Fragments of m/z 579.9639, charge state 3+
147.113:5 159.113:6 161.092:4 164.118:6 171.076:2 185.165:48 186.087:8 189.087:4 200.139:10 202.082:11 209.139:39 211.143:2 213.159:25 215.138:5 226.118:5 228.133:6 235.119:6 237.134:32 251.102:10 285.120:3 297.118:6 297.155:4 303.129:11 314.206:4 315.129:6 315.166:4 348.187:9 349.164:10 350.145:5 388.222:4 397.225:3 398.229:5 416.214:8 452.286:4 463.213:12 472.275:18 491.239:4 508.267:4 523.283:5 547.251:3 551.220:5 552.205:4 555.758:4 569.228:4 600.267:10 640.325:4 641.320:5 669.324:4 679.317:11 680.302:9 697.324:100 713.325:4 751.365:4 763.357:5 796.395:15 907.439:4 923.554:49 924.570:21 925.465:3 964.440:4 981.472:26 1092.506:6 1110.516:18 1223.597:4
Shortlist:
1) VLTSNLEGQVPHDSNK | 99%
Modified residues: none; Calculated mass: 1736.8693 Da; Mass error: +0.3 ppm; Bonds covered: 12 of 15; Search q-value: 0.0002; Protein match: Senataxin (Setx, A0A8I5ZYQ6); Organism: Rattus norvegicus
Ion assignments: y1 = 147.113, int TS-CO = 161.092, int TS-H2O = 171.076, a2 = 185.165, int GQ = 186.087, int TS = 189.087, int NL-CO = 200.139, int SN = 202.082, b2 = 213.159, int LT = 215.138, int NL = 228.133, int PH = 235.119, int TSN-H2O = 285.120, int EGQ-H2O = 297.118, int SNL-H2O = 297.155, int TSN = 303.129, b3 = 314.206, int EGQ = 315.129, int SNL = 315.166, y3 = 348.187, y6++ = 349.164, int PHD = 350.145, int LTSN = 416.214, y4 = 463.213, y9++ = 491.239, y10-NH3++ = 547.251, int PHDSN = 551.220, y10++ = 555.758, y5 = 600.267, y12++ = 669.324, y6-H2O = 679.317, y6-NH3 = 680.302, y6 = 697.324, y14++ = 763.357, y7 = 796.395, b9-NH3 = 925.465, y9-NH3 = 964.440, y9 = 981.472, y10-H2O = 1092.506, y10 = 1110.516, y11 = 1223.597

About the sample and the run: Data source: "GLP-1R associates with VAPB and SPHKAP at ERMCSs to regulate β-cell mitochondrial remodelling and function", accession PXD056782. Sample organism: Rattus norvegicus. The protease used was trypsin. For these measurements the instrument was Q Exactive and fragmentation was done by HCD.